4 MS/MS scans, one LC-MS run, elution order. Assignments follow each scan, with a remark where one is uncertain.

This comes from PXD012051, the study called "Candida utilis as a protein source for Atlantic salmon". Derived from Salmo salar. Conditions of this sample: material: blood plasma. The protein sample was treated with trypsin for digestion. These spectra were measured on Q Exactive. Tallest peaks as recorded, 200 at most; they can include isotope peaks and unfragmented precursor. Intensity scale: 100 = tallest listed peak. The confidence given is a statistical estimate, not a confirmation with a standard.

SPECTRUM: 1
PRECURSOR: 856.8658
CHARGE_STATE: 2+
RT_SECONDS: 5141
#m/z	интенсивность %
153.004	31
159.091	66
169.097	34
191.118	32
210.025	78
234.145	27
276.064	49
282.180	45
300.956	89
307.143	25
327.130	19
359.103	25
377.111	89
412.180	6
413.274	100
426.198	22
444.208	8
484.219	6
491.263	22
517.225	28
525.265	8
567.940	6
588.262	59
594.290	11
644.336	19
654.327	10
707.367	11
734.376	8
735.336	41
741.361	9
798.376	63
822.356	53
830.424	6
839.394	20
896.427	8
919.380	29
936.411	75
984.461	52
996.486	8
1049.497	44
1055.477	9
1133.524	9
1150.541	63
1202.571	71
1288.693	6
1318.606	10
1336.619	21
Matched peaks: y2 +SK = 234.145 | y5 +D(-18.01)GE = 517.225 | y6 +A = 588.262 | y7 +F = 735.336 | y8 +S = 822.356 | y9 +N = 936.411 | y10 +I = 1049.497 | y11 +T = 1150.541 | y12 +W = 1336.619 | b2 +C(+57.02)D = 276.064 | b3 +T = 377.111 | y9-17 = 919.380 | y11-17 = 1133.524 | y12-18 = 1318.606 | b3-18 = 359.103 | imm. W = 159.091
Rank 1: C(+57.02)DTWTINSFAD(-18.01)GESK
Est. probability: 0.70
Competing matches: C(+57.02)DTWTINSFADGE(-18.01)SK [0.15]

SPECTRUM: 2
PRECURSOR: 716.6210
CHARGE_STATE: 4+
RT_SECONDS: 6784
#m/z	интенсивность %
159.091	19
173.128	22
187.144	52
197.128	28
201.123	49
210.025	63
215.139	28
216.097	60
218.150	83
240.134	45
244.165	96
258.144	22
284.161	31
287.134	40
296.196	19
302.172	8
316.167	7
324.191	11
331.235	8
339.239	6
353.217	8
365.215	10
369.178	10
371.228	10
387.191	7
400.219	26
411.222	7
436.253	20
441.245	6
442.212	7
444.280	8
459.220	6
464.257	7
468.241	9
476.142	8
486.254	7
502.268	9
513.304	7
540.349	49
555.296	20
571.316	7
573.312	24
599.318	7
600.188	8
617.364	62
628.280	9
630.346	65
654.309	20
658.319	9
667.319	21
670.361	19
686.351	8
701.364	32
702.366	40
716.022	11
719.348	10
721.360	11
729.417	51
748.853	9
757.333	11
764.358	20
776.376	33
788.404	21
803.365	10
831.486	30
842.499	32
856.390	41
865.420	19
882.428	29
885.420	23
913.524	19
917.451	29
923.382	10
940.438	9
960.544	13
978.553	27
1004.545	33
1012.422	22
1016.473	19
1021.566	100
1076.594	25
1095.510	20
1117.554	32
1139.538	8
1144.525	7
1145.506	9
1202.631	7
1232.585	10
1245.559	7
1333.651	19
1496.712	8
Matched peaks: y2 +PK = 244.165 | y4 +TV = 444.280 | y6 +GE = 630.346 | y7 +V = 729.417 | y7^2+ = 365.215 | y8 +I = 842.499 | y9 +A = 913.524 | y10 +Y = 1076.594 | b5 = 599.318 | b6 +A = 670.361 | b9 +C(+57.02)GE = 1016.473 | b10 +E = 1145.506 | b14-18^2+ = 764.358 | b16-17^2+ = 885.420
Rank 1: MEKPLAC(+57.02)GEEVSITIQYAIVGETVPK via the M+1 peak
Est. probability: 0.90
Intensity explained: 20%
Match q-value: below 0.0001

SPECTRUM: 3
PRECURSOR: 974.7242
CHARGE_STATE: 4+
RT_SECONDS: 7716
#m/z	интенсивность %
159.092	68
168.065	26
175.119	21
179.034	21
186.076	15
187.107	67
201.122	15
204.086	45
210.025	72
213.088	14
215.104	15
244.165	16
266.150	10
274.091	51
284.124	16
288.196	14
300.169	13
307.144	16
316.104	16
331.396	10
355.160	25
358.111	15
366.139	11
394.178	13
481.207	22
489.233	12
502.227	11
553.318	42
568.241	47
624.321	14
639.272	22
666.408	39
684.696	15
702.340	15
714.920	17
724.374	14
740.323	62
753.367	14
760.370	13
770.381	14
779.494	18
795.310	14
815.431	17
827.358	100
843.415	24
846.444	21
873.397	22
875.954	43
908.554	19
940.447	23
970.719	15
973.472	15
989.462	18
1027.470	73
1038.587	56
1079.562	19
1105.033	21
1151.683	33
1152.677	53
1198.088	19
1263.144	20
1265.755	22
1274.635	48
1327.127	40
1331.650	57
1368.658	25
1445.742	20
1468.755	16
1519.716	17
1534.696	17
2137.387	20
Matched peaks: y2 +C(+57.02)K = 307.144 | y3 +S = 394.178 | y4 +S = 481.207 | y5 +S = 568.241 | y6 +A = 639.272 | y7 +T = 740.323 | y8 +S = 827.358 | y9 +L = 940.447 | y10 +S = 1027.470 | b2 +DV = 215.104 | b7 = 702.340 | b20^2+ = 1105.033 | b21^2+ +W = 1198.088 | b3-18 = 284.124 | b4-18 = 355.160 | b25-17^2+ = 1368.658 | a2 = 187.107 | imm. W = 159.092
Rank 1: DVSASEISDFEKRDQILGAFWAGETLSLSTASSSC(+57.02)K via the M+3 peak
Est. probability: 0.90
Intensity explained: 34%
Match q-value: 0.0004
Protein match: Protein LEG1 homolog (LOC106607754, A0A1S3S853)

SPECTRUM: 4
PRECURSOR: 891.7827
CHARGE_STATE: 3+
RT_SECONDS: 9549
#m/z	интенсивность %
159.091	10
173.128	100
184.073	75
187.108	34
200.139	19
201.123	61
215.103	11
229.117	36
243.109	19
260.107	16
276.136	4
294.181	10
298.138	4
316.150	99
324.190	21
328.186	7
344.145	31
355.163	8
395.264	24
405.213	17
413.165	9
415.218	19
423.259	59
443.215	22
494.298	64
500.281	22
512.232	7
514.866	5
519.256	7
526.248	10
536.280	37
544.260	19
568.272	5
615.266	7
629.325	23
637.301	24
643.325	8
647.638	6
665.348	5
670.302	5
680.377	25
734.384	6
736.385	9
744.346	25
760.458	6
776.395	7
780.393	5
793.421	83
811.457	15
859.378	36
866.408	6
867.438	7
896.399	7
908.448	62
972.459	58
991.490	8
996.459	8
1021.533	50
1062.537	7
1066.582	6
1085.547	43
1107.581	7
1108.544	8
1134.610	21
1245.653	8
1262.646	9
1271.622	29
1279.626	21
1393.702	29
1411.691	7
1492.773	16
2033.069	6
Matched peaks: y2 +FK = 294.181 | y4 +NQ = 536.280 | y6 +SI = 736.385 | y7 +G = 793.421 | y8 +D = 908.448 | y9 +L = 1021.533 | y10 +L = 1134.610 | y11 +Q = 1262.646 | y12 +M = 1393.702 | y13 +V = 1492.773 | b2 +SI = 201.123 | b3 +D = 316.150 | b4 +V = 415.218 | b5 +E = 544.260 | b6 +V = 643.325 | b11 = 1279.626 | y3-17 = 405.213 | y4-17 = 519.256 | y7-17 = 776.395 | y11-17 = 1245.653 | b3-18 = 298.138 | b5-18 = 526.248 | a2 = 173.128 | internal-DV-28 = 187.108 | internal-DV = 215.103 | internal-ID = 229.117 | internal-NQ = 243.109 | internal-MQ = 260.107 | internal-QF = 276.136 | internal-IDV = 328.186 | internal-DVE = 344.145 | internal-DVEV = 443.215
Rank 1: SIDVEVMYDKVMQLLDGSINQFK via the M+1 peak
Est. probability: 0.99
Intensity explained: 55%
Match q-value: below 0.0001
Protein match: Apolipoprotein B-100 (apoba, A0A1S3SQ44)